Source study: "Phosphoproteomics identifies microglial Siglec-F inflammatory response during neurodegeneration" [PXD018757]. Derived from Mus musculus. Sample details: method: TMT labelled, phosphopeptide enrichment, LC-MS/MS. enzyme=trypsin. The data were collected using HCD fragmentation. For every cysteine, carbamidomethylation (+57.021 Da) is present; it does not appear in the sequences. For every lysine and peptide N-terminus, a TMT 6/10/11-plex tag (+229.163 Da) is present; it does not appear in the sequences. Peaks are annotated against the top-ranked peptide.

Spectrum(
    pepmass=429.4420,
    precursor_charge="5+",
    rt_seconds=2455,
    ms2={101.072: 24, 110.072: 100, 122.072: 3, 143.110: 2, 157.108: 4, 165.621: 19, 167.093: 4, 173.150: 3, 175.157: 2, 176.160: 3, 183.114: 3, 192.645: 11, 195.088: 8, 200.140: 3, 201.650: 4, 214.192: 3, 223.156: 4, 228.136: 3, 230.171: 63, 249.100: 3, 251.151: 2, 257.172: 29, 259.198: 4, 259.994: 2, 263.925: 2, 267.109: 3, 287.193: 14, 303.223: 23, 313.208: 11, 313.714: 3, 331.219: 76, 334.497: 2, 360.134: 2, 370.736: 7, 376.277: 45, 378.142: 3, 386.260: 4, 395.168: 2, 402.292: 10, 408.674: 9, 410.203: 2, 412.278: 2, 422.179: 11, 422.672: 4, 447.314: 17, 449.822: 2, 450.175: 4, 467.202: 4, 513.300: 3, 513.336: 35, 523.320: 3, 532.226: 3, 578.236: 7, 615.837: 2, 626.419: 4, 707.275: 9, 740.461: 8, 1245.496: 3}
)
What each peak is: 376.277 [y1 +K]; 513.336 [y2 +H]; 257.172 [y2++]; 626.419 [y3 +I]; 313.714 [y3++]; 740.461 [y4 +N]; 370.736 [y4++]; 331.219 [b1 +T]; 412.278 [b2-H2O]; 303.223 [a1]; 402.292 [a2]; 167.093 [internal-GH-CO]; 195.088 [internal-GH]; 200.140 [internal-VQ-CO]; 223.156 [internal-HI-CO]; 228.136 [internal-VQ]; 249.100 [internal-EH-H2O]; 251.151 [internal-HI]; 267.109 [internal-EH]; 395.168 [internal-HQE]; 532.226 [internal-HQEH]; 101.072 [Q immonium]; 110.072 [H immonium]; 230.171 [tag ion]
Leading candidate: TVQGSGHQEHINIHK (0.90)
Modified residues: only the fixed ones; Chemical formula: C87[13C]8H153N27[15N]2O27; Precursor mass error: +1.7 ppm; Source protein: Src substrate cortactin (Cttn, Q60598); Protein's organism: Mus musculus